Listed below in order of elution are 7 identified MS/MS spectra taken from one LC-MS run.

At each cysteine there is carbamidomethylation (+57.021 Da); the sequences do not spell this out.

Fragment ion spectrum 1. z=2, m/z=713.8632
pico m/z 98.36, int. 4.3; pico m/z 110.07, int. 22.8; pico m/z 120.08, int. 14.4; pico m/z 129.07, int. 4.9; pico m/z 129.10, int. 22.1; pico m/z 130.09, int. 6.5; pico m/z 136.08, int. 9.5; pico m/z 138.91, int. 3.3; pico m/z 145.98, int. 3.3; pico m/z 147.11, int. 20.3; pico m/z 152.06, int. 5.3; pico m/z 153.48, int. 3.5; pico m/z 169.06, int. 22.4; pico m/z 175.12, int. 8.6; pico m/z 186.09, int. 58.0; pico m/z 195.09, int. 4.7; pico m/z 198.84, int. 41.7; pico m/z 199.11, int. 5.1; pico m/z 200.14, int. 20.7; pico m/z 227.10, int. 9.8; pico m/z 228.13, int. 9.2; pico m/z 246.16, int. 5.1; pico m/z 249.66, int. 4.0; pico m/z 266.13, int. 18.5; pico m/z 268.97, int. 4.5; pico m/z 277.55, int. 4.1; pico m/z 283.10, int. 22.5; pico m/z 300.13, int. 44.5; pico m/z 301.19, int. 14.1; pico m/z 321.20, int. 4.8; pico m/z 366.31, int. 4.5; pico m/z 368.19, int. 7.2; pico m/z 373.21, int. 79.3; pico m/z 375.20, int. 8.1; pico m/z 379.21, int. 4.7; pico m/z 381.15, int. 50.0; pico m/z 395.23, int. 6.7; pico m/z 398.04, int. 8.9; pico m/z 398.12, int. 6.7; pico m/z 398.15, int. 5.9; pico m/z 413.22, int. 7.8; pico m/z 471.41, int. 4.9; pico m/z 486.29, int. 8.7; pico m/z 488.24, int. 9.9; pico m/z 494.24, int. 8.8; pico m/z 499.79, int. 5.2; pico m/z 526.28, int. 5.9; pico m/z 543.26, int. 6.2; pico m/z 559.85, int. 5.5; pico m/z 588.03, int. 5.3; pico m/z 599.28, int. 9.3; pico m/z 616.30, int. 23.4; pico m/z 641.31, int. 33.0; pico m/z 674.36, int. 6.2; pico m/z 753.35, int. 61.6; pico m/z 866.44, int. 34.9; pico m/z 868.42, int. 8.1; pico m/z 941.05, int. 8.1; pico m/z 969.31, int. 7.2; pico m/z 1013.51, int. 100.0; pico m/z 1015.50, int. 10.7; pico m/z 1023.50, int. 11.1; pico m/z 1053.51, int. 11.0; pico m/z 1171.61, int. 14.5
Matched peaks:
147.11: y1
373.21: y3
488.24: y4
616.30: y5
753.35: y6
866.44: y7
1013.51: y8
186.09: b2
300.13: b3
413.22: b4
1053.51: b9
129.10: y1-H2O
130.09: y1-NH3
169.06: b2-NH3
283.10: b3-NH3
199.11: internal PE-CO
200.14: internal NI-CO
227.10: internal PE
228.13: internal NI
266.13: internal HQ
375.20: internal NIF
379.21: internal IHQ
381.15: internal HQD
494.24: internal IHQD
526.28: internal FIHQ
110.07: Imm-H
120.08: Imm-F
Best match: GQNIFIHQDPEK at M+1 (near certain)
Modified residues: none

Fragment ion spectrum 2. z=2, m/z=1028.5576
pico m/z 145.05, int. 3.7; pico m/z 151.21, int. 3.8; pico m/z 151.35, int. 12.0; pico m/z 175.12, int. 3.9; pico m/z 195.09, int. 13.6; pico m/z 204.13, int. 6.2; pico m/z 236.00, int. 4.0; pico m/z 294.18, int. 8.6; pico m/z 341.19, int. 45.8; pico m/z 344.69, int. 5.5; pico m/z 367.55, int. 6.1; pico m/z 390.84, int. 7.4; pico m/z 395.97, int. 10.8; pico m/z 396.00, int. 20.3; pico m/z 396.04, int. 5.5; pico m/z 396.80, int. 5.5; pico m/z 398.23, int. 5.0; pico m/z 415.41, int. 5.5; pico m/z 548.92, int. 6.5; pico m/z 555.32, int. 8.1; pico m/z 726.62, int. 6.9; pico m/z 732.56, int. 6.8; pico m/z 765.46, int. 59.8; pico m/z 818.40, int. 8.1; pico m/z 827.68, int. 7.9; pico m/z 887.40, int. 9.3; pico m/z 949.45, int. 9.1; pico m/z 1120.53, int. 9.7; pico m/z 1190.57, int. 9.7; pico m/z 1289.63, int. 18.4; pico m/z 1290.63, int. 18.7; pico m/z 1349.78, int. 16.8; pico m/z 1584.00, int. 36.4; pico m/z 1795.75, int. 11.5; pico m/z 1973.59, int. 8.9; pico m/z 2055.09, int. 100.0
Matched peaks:
204.13: y2
341.19: y3
555.32: y5
765.46: y7
1349.78: y12
1190.57: b11
1289.63: b12
1290.63: b12 M+1
Best match: AVDSGQFKDEIVPITIHGK at M+2 (very likely)
Modified residues: none

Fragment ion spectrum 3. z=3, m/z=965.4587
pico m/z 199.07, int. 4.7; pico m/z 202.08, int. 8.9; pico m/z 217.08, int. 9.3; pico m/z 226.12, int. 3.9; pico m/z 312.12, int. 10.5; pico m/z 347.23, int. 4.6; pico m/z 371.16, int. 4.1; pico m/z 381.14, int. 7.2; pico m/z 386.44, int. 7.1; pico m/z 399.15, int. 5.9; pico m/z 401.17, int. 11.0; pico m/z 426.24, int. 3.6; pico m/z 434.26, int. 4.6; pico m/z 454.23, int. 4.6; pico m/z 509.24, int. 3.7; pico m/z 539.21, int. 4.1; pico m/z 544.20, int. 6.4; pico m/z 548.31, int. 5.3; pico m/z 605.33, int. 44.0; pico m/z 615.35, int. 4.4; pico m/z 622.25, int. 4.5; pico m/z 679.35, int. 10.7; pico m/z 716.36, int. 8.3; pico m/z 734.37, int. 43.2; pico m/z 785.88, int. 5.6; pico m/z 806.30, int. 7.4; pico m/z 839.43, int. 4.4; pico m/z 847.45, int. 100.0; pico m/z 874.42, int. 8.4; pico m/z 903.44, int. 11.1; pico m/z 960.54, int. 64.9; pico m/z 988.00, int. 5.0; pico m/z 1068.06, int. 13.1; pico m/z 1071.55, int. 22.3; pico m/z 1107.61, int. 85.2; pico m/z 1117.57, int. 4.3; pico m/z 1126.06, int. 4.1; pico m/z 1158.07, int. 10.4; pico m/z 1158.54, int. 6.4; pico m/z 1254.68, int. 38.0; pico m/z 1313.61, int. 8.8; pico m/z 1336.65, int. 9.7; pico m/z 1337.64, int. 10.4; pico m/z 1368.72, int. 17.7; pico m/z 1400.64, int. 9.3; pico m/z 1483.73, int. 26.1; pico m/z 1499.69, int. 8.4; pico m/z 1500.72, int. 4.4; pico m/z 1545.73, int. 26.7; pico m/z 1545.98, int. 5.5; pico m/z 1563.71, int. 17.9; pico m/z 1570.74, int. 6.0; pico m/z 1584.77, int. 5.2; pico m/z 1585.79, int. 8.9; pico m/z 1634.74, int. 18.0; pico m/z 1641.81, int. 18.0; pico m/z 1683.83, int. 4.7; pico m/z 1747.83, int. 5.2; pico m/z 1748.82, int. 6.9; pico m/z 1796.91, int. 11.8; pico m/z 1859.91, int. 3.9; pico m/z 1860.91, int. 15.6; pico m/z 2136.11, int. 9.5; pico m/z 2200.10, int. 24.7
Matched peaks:
509.24: y4
679.35: y6
903.44: y8
1313.61: y11
1400.64: y12
1563.71: y13
1634.74: y14
1747.83: y15
874.42: y15++
1860.91: y16
1071.55: y19++
615.35: y6-CH4SO
839.43: y8-CH4SO
1158.54: y10-H2O
1336.65: y12-CH4SO
1570.74: y14-CH4SO
1683.83: y15-CH4SO
1796.91: y16-CH4SO
312.12: b3-H2O
399.15: b4-H2O
1748.82: y15 M+1
Best match: EAESYDGPAIIIAYSHCISHGINM(ox)TK at M+1 (very likely)
Modified residues: oxidation on M24

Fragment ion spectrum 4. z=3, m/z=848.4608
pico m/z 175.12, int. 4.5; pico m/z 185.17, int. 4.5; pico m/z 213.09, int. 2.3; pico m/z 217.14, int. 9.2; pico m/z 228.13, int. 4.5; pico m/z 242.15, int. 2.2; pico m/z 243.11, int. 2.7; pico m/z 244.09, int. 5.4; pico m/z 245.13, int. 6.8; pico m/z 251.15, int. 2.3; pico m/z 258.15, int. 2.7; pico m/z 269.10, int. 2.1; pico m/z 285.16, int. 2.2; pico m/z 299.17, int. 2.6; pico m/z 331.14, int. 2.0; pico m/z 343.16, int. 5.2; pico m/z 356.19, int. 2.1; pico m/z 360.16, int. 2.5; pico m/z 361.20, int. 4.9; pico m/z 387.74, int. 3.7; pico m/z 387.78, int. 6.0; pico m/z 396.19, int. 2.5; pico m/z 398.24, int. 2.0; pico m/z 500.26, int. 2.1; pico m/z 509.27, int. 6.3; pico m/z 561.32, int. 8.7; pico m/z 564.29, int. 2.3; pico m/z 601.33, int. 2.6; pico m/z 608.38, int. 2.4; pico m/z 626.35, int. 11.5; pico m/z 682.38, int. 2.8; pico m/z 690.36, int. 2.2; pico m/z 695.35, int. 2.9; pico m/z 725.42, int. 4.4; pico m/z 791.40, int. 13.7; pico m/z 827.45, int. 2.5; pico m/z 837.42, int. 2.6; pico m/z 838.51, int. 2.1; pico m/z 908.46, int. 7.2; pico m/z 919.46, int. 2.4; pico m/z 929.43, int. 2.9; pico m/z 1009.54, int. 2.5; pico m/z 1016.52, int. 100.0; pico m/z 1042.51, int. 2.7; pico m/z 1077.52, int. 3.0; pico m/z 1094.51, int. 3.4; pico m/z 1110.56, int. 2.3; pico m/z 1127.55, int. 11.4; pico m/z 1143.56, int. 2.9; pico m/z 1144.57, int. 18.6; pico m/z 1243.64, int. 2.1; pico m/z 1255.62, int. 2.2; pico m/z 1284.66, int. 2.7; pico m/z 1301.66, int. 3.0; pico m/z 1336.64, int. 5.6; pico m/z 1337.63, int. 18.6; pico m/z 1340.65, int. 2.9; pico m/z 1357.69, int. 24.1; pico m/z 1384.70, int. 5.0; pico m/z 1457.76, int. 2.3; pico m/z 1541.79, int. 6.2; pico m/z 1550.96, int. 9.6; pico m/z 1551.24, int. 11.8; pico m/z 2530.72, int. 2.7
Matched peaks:
929.43: y8
1042.51: y9
1143.56: y10
1384.70: y12
827.45: y15++
299.17: b3
258.15: y2-NH3
396.19: b4-NH3
509.27: b5-NH3
Best match: GIQNLLYSIGVIQTLHTATDEQK at M+1 (very likely)
Modified residues: none

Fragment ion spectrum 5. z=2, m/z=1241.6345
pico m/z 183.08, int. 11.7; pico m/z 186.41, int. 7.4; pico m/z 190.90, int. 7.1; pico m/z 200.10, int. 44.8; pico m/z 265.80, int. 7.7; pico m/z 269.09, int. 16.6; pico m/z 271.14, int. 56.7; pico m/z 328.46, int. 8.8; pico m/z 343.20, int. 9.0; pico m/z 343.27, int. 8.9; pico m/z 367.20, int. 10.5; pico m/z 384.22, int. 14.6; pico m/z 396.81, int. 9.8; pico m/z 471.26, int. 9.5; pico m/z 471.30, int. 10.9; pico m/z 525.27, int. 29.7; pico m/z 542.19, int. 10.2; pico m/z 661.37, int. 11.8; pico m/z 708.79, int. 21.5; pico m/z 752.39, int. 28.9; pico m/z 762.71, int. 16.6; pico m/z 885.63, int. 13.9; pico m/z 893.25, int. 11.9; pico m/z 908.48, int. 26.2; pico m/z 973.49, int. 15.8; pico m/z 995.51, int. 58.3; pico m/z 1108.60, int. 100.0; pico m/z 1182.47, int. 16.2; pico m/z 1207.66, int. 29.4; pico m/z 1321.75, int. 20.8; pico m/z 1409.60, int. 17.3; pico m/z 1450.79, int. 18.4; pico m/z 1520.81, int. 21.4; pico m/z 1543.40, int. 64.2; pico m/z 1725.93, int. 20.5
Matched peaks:
525.27: y4
752.39: y6
908.48: y8
995.51: y9
1108.60: y10
1207.66: y11
200.10: b2
271.14: b3
384.22: b4
183.08: b2-NH3
367.20: b4-NH3
Best match: AQAIEDEGFAELVLSGVNLSQYK at M+1 (very likely)
Modified residues: none

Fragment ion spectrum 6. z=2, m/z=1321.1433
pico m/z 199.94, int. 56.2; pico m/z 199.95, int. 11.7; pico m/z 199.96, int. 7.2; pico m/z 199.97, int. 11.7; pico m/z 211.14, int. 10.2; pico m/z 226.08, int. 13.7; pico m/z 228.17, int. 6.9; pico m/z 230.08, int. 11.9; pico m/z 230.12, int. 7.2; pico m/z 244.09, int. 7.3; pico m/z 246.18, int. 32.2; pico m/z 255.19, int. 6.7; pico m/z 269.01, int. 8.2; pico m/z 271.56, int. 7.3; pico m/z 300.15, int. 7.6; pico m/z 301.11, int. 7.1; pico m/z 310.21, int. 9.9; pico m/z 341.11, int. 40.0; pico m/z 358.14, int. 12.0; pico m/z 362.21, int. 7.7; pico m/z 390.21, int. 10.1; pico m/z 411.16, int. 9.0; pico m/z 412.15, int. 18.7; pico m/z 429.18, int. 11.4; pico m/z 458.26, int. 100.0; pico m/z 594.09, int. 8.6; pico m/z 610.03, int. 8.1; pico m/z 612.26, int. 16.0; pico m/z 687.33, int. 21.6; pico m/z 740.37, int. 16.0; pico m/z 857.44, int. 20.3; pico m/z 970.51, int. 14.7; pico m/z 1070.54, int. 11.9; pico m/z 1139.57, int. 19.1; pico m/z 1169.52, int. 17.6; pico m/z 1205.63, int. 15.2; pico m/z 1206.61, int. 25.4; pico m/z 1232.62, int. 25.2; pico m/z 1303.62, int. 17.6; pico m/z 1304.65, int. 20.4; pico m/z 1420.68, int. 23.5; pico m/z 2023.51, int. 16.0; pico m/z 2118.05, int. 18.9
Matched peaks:
246.18: y2
458.26: y4
687.33: y6
857.44: y8
970.51: y9
1232.62: y11
358.14: b3
429.18: b4
228.17: y2-H2O
226.08: b2-NH3
341.11: b3-NH3
411.16: b4-H2O
412.15: b4-NH3
612.26: b6-NH3
230.08: internal ND
300.15: internal DLA
301.11: internal NDA
Best match: QNDAVTSGYMLDLFDLAVNDPDVK at M+1 (very likely)
Modified residues: none

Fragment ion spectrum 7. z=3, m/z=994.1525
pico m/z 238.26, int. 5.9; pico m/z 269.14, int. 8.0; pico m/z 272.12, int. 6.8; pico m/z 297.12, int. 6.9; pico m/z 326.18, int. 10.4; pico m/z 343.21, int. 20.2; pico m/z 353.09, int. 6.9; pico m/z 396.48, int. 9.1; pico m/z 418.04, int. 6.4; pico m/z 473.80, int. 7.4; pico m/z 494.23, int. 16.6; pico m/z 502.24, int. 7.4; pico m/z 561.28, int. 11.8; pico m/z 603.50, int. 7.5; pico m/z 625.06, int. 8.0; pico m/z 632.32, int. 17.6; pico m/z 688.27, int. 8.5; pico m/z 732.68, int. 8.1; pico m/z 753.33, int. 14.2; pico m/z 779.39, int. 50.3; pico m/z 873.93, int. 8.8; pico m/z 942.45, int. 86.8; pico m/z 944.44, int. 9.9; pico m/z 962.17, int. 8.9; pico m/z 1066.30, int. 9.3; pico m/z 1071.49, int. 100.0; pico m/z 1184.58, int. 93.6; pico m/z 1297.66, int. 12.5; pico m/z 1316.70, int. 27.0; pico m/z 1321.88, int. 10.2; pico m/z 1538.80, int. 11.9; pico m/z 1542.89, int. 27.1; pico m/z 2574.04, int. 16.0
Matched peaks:
343.21: y3
561.28: y5
632.32: y6
779.39: y7
942.45: y8
1071.49: y9
1184.58: y10
1297.66: y11
326.18: y3-NH3
494.23: b5-H2O
Best match: EPVGEEEKDLLEDAQILEYFASMPAR at M+1 (very likely)
Modified residues: none

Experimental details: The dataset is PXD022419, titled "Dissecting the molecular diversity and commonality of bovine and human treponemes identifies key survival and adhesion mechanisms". Recorded for this sample: organism: Treponema phagedenis; material: cell pellet. Protein cleavage by trypsin. Spectra were acquired on Q Exactive.